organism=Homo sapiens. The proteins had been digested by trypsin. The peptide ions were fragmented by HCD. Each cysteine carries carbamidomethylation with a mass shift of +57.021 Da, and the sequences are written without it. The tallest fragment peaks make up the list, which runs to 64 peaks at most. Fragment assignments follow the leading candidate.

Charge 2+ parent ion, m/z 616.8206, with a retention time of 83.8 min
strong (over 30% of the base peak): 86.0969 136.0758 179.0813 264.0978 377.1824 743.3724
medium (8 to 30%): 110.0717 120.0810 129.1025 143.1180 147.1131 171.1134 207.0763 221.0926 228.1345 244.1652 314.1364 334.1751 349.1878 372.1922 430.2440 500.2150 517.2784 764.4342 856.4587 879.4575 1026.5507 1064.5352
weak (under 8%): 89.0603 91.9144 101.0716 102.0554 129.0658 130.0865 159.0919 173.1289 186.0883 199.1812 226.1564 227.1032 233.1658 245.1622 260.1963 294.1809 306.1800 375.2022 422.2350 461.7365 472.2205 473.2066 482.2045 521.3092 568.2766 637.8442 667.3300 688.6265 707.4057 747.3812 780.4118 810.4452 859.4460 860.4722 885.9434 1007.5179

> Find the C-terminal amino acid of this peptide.
The residue is lysine (K).

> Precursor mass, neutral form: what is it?
Evaluating 2 × (m/z − 1.00728) gives 1231.627 Da.

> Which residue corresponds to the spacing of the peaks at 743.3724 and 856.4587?
Delta = 113.0863; match: leucine or isoleucine (L/I) (residue mass 113.0841).

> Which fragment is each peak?
y1 (147.11), y2 (244.17), y3 (430.24), y4 (517.28), y6 (743.37), y6²⁺ (372.19), y7 (856.46), y9 (1026.55), b1 (207.08), b2 (264.10), b3 (377.18), y1-H2O (129.10), y1-NH3 (130.09), y2-H2O (226.16), a1 (179.08), a3 (349.19), int. GL-CO (143.12), int. GL (171.11), int. PE (227.10), int. PES (314.14), int. PESW (500.22), imm L/I (86.10), imm E (102.06), imm Y (136.08), imm W (159.09)

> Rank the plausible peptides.
- [Carbamyl]-YGLLPESWPK (confident)